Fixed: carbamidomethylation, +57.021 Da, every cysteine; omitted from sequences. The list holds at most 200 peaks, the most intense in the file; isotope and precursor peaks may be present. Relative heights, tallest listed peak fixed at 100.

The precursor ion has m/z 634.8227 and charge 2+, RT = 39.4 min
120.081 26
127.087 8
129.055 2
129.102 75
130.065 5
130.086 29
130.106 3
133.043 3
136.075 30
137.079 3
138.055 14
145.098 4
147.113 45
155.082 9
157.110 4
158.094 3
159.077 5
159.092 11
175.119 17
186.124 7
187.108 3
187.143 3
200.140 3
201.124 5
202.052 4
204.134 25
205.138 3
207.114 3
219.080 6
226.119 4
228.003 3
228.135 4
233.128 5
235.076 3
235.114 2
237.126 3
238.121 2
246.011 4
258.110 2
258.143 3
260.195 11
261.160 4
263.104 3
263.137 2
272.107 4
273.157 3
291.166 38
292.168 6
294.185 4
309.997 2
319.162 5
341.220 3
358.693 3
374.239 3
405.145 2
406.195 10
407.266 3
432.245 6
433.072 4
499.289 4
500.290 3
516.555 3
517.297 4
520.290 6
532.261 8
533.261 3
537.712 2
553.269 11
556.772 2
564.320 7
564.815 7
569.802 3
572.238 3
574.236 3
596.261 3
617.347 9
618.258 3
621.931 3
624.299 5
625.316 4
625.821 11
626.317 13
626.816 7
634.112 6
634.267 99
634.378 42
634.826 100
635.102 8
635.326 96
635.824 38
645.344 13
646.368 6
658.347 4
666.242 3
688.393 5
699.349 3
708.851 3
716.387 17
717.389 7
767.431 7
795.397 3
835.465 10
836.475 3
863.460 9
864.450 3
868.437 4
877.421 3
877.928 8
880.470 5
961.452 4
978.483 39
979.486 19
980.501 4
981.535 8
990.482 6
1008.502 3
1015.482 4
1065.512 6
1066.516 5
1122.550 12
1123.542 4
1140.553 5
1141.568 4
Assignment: RGFGNIAFDSGK
Confidence in the match: secure, 99%
Modified residues: none
Matched intensity: 58%
Backbone bonds with an ion: 8 of 11
Residues whose order the peaks leave open: G2-N5
Fragment annotation:
120.081 immonium F
129.102 y1-H2O+
130.086 y1-NH3+
130.106 y1-H2O+ M+1
147.113 y1+
186.124 y2-H2O+
187.108 y2-NH3+
200.140 NI-CO internal
204.134 y2+
205.138 y2+ M+1
228.135 NI internal
263.104 FD internal
273.157 y3-H2O+
291.166 y3+
292.168 y3+ M+1
358.693 b7++
406.195 y4+
532.261 b5+
533.261 b5+ M+1
553.269 y5+
556.772 y11++
617.347 a6+
624.299 y6+
625.821 parent-H2O++
626.317 parent-NH3++
626.816 parent-NH3++ M+1
634.826 parent++
635.326 parent++ M+1
635.824 parent++ M+2
645.344 b6+
688.393 a7+
699.349 b7-NH3+
716.387 b7+
717.389 b7+ M+1
863.460 b8+
961.452 b9-NH3+
978.483 b9+
979.486 b9+ M+1
1065.512 b10+
1066.516 b10+ M+1
1122.550 b11+

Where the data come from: The origin of the sample is Dicentrarchus labrax. Sample details: material: blood serum. Enzyme used for proteolysis: trypsin. What were the spectra measured on? Orbitrap Exploris 480.